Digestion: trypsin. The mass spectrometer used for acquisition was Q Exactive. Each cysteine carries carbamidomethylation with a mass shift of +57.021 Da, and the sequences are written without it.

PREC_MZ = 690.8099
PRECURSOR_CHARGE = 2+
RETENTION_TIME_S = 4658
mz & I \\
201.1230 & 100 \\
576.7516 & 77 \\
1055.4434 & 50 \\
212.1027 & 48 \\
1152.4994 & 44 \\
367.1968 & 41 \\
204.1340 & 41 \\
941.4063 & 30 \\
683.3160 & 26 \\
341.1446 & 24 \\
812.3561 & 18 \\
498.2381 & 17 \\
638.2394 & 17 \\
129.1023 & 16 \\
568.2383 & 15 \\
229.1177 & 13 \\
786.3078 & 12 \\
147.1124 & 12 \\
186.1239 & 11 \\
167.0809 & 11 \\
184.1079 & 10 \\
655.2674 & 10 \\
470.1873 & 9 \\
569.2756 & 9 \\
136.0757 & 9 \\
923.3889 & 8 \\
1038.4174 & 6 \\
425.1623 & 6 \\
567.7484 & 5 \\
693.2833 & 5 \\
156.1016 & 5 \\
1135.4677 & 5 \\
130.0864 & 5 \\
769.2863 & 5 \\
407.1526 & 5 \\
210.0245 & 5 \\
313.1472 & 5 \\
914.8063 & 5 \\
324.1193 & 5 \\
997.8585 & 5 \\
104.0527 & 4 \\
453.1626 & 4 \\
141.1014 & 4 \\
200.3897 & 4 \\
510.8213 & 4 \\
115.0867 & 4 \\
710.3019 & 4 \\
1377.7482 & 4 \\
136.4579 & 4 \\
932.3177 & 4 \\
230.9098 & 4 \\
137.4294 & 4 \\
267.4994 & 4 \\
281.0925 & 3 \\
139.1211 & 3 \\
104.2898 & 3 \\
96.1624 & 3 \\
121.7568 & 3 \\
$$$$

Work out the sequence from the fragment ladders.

The uncharged mass of the precursor at m/z 690.8099 (2+) is 1379.605 Da.

y ions read from the C-terminal end; the starting point is water plus a proton (19.018):
y1 147.1124: +128.0946 = K
y2 204.1340: +57.0216 = G
y3 367.1968: +163.0628 = Y
y4 498.2381: +131.0413 = M
y5 569.2756: +71.0375 = A
y6 683.3160: +114.0404 = N
y8 941.4063: +258.0903 = perhaps E + E
y9 1055.4434: +114.0371 = N
y10 1152.4994: +97.0560 = P
Remainder from the last y ion to MH+: 228.11 = a mass that would fit D + L/I, or E + V, or M + P

Partial sequence: <228.11>PN<258.0903>NAMYGK.

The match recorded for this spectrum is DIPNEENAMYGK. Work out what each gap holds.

The gap of 228.11 is DI, calculated 228.111.
The gap of 258.0903 is EE, calculated 258.085.
Whole peptide: calculated 1379.603 Da, measured 1379.605.

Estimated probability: 99%
Marked peaks: 104.0527 -> immonium M, 129.1023 -> y1-H2O, 130.0864 -> y1-NH3, 136.0757 -> immonium Y, 147.1124 -> y1, 184.1079 -> int PN-CO, 186.1239 -> y2-H2O, 201.1230 -> a2, 204.1340 -> y2, 212.1027 -> int PN, 229.1177 -> b2, 341.1446 -> int PNE, 367.1968 -> y3, 470.1873 -> int PNEE, 498.2381 -> y4, 567.7484 -> y10-H2O^2+, 568.2383 -> y10-NH3^2+, 569.2756 -> y5, 576.7516 -> y10^2+, 655.2674 -> int PNEENA, 683.3160 -> y6, 923.3889 -> y8-H2O, 941.4063 -> y8, 1038.4174 -> y9-NH3, 1055.4434 -> y9, 1135.4677 -> y10-NH3, 1152.4994 -> y10